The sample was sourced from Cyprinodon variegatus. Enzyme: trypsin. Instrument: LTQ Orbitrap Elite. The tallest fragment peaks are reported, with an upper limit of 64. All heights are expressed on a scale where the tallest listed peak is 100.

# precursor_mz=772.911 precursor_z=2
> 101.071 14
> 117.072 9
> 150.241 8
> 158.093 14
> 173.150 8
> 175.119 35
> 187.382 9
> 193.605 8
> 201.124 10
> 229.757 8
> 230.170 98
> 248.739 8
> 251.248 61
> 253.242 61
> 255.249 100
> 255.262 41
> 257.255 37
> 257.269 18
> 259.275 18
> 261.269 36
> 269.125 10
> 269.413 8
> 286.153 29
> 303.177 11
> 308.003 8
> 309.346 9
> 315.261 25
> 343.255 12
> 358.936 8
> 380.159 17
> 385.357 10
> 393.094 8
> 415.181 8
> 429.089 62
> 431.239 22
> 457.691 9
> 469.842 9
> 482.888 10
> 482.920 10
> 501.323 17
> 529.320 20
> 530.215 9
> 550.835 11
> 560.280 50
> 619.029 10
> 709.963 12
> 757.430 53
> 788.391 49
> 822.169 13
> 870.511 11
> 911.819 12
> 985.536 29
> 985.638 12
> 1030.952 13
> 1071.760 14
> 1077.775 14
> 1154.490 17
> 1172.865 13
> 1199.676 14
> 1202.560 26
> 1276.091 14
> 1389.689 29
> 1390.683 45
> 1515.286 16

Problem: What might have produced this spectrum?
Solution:
* [+229.1629]-LGELDLDEQQR 0.99

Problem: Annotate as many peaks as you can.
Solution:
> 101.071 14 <imm(Q)>
> 117.072 9 <?>
> 150.241 8 <?>
> 158.093 14 <y1-NH3>
> 173.150 8 <?>
> 175.119 35 <y1>
> 187.382 9 <?>
> 193.605 8 <?>
> 201.124 10 <?>
> 229.757 8 <?>
> 230.170 98 <intact tag>
> 248.739 8 <?>
> 251.248 61 <?>
> 253.242 61 <?>
> 255.249 100 <?>
> 255.262 41 <?>
> 257.255 37 <?>
> 257.269 18 <?>
> 259.275 18 <?>
> 261.269 36 <?>
> 269.125 10 <?>
> 269.413 8 <?>
> 286.153 29 <y2-NH3>
> 303.177 11 <y2>
> 308.003 8 <?>
> 309.346 9 <?>
> 315.261 25 <a1>
> 343.255 12 <b1>
> 358.936 8 <?>
> 380.159 17 <?>
> 385.357 10 <?>
> 393.094 8 <?>
> 415.181 8 <int(GELD)>
> 429.089 62 <?>
> 431.239 22 <y3>
> 457.691 9 <?>
> 469.842 9 <?>
> 482.888 10 <?>
> 482.920 10 <?>
> 501.323 17 <a3>
> 529.320 20 <b3>
> 530.215 9 <?>
> 550.835 11 <?>
> 560.280 50 <y4>
> 619.029 10 <?>
> 709.963 12 <?>
> 757.430 53 <b5>
> 788.391 49 <y6>
> 822.169 13 <?>
> 870.511 11 <b6>
> 911.819 12 <?>
> 985.536 29 <b7>
> 985.638 12 <?>
> 1030.952 13 <?>
> 1071.760 14 <?>
> 1077.775 14 <?>
> 1154.490 17 <?>
> 1172.865 13 <?>
> 1199.676 14 <?>
> 1202.560 26 <y10>
> 1276.091 14 <?>
> 1389.689 29 <?>
> 1390.683 45 <?>
> 1515.286 16 <?>

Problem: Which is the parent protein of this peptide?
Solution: Dual specificity mitogen-activated protein kinase kinase 2 (A0A3Q2D8C9), residues 40 to 50.

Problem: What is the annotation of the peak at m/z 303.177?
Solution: Identity of m/z 303.177: y2 - the last 2 residues (QR), charge 1+.

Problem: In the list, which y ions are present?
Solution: y1, y2, y3, y4, y6 and y10.

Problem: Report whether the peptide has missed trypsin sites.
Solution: No missed sites.